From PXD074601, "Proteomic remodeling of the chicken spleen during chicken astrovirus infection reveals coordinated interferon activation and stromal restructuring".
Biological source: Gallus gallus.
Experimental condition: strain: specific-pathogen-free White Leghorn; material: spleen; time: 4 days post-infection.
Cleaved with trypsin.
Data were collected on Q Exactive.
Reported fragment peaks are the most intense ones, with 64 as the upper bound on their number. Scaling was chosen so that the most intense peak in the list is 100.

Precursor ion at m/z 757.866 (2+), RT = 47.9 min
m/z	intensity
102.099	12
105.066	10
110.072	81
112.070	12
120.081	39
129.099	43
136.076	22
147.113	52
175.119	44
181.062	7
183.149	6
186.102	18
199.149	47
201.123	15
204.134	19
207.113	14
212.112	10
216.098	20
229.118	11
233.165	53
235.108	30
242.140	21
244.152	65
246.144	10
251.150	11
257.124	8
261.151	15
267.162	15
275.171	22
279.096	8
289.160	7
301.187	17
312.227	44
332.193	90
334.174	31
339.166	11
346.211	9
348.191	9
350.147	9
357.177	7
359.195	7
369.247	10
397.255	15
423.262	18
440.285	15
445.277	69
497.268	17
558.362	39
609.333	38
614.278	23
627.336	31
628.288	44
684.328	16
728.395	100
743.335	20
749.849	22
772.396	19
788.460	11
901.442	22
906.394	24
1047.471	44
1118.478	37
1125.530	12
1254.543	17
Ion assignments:
- y1, 147.113
- y3, 397.255
- y5, 609.333
- y6, 772.396
- y7, 901.442
- y9, 1125.530
- y11^2, 684.328
- b6, 743.335
- b7, 906.394
- b9, 1118.478
- a2, 233.165
- internal PDH, 350.147
- H immonium, 110.072
- F immonium, 120.081
- Y immonium, 136.076
Best hit: FLESHEYPDHIK
ID confidence: near certain
Elemental formula: C70H99N17O21; Monoisotopic mass: 1513.7201 Da; Intensity explained: 28%; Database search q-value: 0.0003; Organism: Gallus gallus